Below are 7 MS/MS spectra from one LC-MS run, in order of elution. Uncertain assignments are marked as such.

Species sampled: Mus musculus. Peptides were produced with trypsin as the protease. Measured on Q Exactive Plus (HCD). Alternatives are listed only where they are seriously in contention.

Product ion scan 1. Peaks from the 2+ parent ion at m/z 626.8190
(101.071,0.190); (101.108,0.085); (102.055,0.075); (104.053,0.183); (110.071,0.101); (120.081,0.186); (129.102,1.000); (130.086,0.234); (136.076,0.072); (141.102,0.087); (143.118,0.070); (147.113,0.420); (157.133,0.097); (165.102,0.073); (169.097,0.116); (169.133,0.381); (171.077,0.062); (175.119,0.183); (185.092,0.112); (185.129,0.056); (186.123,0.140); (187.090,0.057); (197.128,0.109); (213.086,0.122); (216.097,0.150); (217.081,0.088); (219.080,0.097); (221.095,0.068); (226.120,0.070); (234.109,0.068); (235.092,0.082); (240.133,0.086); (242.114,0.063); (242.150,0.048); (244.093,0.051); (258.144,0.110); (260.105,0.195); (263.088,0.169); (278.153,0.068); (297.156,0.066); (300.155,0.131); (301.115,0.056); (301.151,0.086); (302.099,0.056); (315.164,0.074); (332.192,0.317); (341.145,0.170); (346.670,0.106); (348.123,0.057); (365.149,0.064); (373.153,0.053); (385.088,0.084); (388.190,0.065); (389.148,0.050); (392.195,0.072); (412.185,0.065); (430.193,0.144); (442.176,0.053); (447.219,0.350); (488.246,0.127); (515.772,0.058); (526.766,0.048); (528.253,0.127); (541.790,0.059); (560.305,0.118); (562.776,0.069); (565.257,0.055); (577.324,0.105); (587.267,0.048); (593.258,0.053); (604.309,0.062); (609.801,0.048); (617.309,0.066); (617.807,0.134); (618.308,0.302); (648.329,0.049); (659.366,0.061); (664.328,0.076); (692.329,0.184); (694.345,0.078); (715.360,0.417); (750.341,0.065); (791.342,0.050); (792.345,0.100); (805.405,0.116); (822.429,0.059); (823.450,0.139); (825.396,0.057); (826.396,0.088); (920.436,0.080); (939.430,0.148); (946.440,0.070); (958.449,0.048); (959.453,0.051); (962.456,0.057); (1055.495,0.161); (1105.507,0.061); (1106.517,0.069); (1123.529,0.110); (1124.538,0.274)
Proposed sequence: KGEDFVK[Carbamidomethyl]NMK, 70%
Precursor neutral mass: 1251.623 Da
Matched peaks:
101.108: a1
102.055: imm(E)
104.053: imm(M)
120.081: imm(F)
129.102: y1-H2O
130.086: y1-NH3
147.113: y1
169.097: b2-NH3
186.123: b2
278.153: y2
297.156: b3-H2O
302.099: int. GED
315.164: b3
392.195: y3
412.185: b4-H2O
430.193: b4
488.246: b8++
562.776: y9++
617.807: parent-H2O++
618.308: parent-NH3++
823.450: y6
958.449: b8-NH3
959.453: b8-NH3 M+1
1106.517: b9
1124.538: y9

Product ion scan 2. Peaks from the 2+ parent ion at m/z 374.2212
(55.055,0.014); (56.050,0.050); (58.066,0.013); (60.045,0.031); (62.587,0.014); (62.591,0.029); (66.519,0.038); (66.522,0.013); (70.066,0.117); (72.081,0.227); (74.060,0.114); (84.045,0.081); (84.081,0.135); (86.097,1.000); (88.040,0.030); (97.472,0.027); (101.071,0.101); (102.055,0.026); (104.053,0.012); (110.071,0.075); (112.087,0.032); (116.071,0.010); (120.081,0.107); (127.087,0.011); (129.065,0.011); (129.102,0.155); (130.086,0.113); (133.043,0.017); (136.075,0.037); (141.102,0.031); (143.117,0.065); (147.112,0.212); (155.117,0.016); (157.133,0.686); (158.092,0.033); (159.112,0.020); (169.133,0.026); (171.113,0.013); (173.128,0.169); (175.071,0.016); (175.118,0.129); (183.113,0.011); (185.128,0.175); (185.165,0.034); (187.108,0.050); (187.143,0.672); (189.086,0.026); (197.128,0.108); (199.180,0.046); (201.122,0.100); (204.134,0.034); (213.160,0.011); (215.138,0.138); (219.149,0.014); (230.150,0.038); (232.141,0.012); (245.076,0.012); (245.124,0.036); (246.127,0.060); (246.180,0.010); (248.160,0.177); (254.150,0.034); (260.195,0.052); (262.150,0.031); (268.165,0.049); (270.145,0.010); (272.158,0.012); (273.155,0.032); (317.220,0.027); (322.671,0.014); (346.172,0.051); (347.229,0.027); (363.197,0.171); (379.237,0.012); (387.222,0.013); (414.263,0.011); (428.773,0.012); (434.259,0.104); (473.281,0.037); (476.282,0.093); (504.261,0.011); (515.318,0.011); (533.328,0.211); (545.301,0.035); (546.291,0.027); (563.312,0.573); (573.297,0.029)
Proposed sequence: ALSITSR, 75% / LASLTSR, 15% / TLGLTSR, 5%
More than one peptide fits the precursor and some of the fragments.
Precursor neutral mass: 746.428 Da
Matched peaks for the leading candidate:
60.045: imm(S)
74.060: imm(T)
86.097: imm(L/I)
112.087: imm(R-NH3)
157.133: a2
158.092: y1-NH3
173.128: int. LS-CO
175.118: y1
183.113: int. LS-H2O
185.128: b2
187.143: int. IT-CO
189.086: int. TS
197.128: int. IT-H2O
201.122: int. LS
215.138: int. IT
245.124: y2-NH3
254.150: b3-H2O
262.150: y2
272.158: b3
273.155: y5-H2O++
346.172: y3-NH3
363.197: y3
476.282: y4
545.301: y5-H2O
546.291: y5-NH3
563.312: y5

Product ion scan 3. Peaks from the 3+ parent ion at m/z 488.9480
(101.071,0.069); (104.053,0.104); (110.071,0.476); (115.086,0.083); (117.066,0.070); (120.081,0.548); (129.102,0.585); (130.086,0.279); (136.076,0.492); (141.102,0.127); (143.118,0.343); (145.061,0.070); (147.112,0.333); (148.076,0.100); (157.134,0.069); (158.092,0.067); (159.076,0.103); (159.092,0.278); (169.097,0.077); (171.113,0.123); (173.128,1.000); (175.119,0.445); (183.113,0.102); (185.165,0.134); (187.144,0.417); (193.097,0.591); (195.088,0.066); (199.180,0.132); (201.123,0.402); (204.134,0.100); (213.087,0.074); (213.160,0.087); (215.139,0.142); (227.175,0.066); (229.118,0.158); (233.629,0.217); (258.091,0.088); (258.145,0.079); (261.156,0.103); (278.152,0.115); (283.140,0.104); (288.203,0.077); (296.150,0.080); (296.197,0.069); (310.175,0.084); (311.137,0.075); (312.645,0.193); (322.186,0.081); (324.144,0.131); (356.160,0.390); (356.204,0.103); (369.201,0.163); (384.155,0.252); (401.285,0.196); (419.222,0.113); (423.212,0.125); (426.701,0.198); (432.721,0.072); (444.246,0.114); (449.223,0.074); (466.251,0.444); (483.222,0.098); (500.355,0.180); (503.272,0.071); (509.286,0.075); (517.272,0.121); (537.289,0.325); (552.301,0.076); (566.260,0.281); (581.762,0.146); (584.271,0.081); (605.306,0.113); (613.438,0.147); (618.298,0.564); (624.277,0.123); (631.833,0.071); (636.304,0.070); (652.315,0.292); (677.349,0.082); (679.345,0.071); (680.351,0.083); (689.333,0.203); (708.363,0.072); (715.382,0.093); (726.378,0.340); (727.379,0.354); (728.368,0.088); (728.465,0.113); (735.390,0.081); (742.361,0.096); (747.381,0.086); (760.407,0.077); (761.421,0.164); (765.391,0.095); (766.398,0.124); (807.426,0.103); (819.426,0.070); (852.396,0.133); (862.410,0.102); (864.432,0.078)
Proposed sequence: TRHNN[Deamidated]LDLVIIR, 50% / TRHN[Deamidated]NLDLVIIR, 35%
These differ only in where the modification sits.
Protein match: Isocitrate dehydrogenase [NAD] subunit, mitochondrial (Idh3b, Q91VA7)
Location: 152-163
Precursor neutral mass: 1463.822 Da
Matched peaks for the leading candidate:
110.071: imm(H)
158.092: y1-NH3
175.119: y1
288.203: y2
312.645: b5++
401.285: y3
426.701: b7++
500.355: y4
613.438: y5
728.465: y6
852.396: b7

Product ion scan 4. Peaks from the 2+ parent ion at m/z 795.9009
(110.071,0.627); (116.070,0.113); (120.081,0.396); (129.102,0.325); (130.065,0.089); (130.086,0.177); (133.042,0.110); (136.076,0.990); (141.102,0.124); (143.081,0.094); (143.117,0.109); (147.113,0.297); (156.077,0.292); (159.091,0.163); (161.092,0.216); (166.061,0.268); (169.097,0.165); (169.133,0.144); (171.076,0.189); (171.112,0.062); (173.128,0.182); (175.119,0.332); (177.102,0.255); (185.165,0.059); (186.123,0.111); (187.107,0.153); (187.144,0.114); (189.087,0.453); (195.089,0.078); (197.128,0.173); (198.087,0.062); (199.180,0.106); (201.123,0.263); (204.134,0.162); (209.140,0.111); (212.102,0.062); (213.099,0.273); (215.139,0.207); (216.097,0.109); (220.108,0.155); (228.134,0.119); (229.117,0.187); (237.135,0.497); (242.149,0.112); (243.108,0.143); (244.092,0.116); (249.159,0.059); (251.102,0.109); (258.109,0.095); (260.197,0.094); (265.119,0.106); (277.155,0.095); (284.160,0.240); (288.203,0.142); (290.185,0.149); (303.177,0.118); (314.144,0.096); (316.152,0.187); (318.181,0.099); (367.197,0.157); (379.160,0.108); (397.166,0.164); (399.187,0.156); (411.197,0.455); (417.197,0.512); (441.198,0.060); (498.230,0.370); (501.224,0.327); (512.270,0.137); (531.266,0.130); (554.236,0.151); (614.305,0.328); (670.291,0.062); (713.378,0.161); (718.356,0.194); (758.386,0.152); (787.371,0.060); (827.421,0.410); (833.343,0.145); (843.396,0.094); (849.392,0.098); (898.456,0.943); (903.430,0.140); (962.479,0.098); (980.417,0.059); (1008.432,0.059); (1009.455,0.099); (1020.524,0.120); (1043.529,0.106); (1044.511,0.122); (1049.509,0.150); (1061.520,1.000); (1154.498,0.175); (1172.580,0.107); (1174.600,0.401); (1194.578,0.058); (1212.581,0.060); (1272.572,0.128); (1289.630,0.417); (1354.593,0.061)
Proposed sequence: TSLDLYANVIH[Carbamidomethyl]C[Carbamidomethyl]K, 65% / TSLDLYANVIHC[Carbamidomethyl]K[Carbamidomethyl], 10%
These differ only in where the modification sits.
Precursor neutral mass: 1589.787 Da
Matched peaks for the leading candidate:
110.071: imm(H)
129.102: y1-H2O
130.086: y1-NH3
133.042: imm(C(cam))
136.076: imm(Y)
147.113: y1
161.092: a2
171.076: b2-H2O
173.128: int. SL-CO
189.087: b2
201.123: int. SL
229.117: int. LD
249.159: int. LY-CO
277.155: int. LY
284.160: b3-H2O
316.152: int. SLD
399.187: b4-H2O
417.197: b4
501.224: y3
512.270: b5-H2O
531.266: y8++
614.305: y4
713.378: y5
827.421: y6
898.456: y7
1061.520: y8
1174.600: y9
1289.630: y10

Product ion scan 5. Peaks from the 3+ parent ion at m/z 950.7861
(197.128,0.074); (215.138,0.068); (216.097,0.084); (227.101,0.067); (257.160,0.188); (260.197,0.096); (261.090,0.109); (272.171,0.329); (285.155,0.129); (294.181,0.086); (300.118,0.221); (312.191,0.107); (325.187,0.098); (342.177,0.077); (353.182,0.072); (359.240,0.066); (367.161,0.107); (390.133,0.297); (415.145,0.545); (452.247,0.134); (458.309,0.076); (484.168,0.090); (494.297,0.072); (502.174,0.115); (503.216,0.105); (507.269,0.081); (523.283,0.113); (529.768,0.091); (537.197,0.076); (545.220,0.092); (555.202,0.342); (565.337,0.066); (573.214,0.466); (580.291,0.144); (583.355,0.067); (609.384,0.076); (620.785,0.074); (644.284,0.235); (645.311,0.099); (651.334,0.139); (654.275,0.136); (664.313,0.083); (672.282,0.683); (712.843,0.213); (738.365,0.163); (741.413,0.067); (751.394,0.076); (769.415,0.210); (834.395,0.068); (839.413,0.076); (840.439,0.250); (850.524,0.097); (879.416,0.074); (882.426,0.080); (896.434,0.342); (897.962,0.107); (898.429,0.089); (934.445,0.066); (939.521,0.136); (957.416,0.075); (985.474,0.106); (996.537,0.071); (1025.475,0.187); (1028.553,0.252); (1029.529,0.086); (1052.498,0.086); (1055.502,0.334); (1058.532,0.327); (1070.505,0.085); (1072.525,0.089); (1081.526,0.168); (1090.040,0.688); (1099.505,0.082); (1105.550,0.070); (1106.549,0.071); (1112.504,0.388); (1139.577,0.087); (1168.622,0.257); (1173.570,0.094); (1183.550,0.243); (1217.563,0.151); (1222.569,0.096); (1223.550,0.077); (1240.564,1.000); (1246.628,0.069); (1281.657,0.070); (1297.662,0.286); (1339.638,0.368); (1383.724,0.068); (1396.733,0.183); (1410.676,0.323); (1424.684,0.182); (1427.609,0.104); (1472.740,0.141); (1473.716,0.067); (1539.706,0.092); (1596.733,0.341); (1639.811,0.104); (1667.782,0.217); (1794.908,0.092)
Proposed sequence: PSDDSAVPLTSLAGEAVGASEGTSAGNHPR, 99%
Calculated monoisotopic mass: 2849.3428 Da
Matched intensity: 55%
Protein match: Sodium-dependent phosphate transporter 2 (Slc20a2, Q80UP8)
Location: 279-308
Precursor neutral mass: 2849.336 Da
Matched peaks:
197.128: int. VP
215.138: int. LT
216.097: int. GAS
272.171: y2
294.181: int. PLT-H2O
300.118: b3
312.191: int. PLT
415.145: b4
484.168: b5-H2O
502.174: b5
545.220: a6
555.202: b6-H2O
573.214: b6
580.291: y5
620.785: y13++
644.284: a7
651.334: y6
654.275: b7-H2O
672.282: b7
738.365: y7
834.395: y18++
839.413: y8
879.416: y9-NH3
882.426: b9
896.434: y9
934.445: y20++
1025.475: y10
1052.498: b11-H2O
1070.505: b11
1081.526: y23-NH3++
1090.040: y23++
1112.504: y11
1139.577: y24++
1183.550: y12
1222.569: y13-H2O
1223.550: y13-NH3
1240.564: y13
1339.638: y14
1410.676: y15
1539.706: y16
1596.733: y17

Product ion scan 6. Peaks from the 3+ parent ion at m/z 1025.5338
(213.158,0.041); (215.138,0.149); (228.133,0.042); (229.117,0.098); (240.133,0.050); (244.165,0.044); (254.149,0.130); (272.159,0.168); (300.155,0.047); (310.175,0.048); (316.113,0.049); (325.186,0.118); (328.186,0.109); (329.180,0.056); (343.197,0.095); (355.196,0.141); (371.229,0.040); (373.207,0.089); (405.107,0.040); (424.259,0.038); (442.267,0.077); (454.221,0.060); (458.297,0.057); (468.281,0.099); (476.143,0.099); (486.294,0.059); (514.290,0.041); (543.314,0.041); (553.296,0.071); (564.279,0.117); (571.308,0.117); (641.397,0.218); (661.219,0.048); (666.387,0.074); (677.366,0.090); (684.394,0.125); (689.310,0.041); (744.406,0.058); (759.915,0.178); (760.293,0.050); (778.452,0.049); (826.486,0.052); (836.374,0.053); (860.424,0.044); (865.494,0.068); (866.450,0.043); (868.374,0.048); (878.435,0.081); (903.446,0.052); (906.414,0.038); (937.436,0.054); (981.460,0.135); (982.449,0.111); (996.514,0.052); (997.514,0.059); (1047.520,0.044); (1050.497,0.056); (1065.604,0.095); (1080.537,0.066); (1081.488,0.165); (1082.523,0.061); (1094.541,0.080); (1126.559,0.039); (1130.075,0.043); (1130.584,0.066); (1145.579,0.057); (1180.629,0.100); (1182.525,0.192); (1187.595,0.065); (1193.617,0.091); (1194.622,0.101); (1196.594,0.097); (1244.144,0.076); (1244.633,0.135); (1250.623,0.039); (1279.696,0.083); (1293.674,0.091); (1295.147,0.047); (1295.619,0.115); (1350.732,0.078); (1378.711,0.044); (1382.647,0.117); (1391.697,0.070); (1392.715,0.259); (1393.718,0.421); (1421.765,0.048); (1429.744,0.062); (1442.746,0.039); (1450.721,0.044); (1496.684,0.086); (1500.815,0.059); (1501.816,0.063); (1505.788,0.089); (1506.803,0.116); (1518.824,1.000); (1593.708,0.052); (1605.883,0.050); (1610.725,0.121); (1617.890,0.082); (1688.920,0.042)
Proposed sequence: GITAVEILNAC[Carbamidomethyl]DEAVPAAVDSLSHPAVNLK, 99%
Calculated monoisotopic mass: 3073.5754 Da
Matched intensity: 48%
Protein match: WD repeat-containing protein 7 (Wdr7, Q920I9)
Location: 600-629
Precursor neutral mass: 3073.580 Da
Matched peaks:
215.138: int. IT
228.133: int. LN
229.117: int. VE
240.133: int. PAA
244.165: a3
254.149: b3-H2O
272.159: b3
300.155: int. AVE
316.113: int. DEA
325.186: b4-H2O
343.197: b4
405.107: int. C[Carbamidomethyl]DE
424.259: b5-H2O
442.267: b5
476.143: int. AC[Carbamidomethyl]DE
543.314: a6
553.296: b6-H2O
571.308: b6
641.397: y6
666.387: b7-H2O
684.394: b7
759.915: y15++
778.452: y7
865.494: y8
1065.604: y10
1082.523: y21++
1180.629: y11
1187.595: y23-NH3++
1244.144: y24-NH3++
1279.696: y12
1350.732: y13
1393.718: y27-NH3++
1421.765: y14
1500.815: y15-H2O
1501.816: y15-NH3
1518.824: y15
1617.890: y16
1688.920: y17

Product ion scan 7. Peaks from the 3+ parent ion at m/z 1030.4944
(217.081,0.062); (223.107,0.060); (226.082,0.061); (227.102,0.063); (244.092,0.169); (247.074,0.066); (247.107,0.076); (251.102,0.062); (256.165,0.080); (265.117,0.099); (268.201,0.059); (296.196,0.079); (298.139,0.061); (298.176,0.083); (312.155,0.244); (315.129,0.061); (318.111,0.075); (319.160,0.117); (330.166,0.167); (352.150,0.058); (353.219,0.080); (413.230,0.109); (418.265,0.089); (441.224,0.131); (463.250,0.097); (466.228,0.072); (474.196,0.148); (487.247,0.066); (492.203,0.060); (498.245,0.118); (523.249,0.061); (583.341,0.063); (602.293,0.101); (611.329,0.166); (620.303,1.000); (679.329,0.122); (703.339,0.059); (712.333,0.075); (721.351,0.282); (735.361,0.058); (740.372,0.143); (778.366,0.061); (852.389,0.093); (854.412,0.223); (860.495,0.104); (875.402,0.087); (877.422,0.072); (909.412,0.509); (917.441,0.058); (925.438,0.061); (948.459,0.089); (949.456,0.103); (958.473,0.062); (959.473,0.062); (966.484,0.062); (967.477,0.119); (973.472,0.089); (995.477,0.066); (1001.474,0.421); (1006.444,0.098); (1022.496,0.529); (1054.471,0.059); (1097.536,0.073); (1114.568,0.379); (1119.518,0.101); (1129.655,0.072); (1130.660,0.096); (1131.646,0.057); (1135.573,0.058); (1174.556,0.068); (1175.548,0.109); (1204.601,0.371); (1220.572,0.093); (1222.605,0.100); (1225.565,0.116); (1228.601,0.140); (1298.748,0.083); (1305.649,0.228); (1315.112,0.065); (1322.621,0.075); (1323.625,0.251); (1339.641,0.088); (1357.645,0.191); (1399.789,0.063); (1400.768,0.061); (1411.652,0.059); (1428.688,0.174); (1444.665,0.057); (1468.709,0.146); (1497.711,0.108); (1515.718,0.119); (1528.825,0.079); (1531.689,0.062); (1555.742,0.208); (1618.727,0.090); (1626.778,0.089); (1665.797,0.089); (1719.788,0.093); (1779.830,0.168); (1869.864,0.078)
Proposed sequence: ESLLPVTLQC[Carbamidomethyl]N[Deamidated]LTSSSHTLMYSYWTR as its M+1 isotope, 85% / ESLLPVTLQ[Deamidated]C[Carbamidomethyl]NLTSSSHTLMYSYWTR as its M+1 isotope, 5%
Calculated monoisotopic mass: 3087.4682 Da
Matched intensity: 18%
Protein match: Neuroplastin (Nptn, P97300)
Location: 160-185
Precursor neutral mass: 3088.461 Da (M+1 peak)
Matched peaks for the leading candidate:
217.081: b2
312.155: b3-H2O
330.166: b3
679.329: y10++
712.333: y5
875.402: y6
1006.444: y7
1054.471: y17++
1119.518: y8
1220.572: y9
1225.565: y20++
1315.112: y22-NH3++
1323.625: y22++
1339.641: y10-H2O
1357.645: y10
1444.665: y11
1531.689: y12
1618.727: y13
1626.778: b15-H2O
1719.788: y14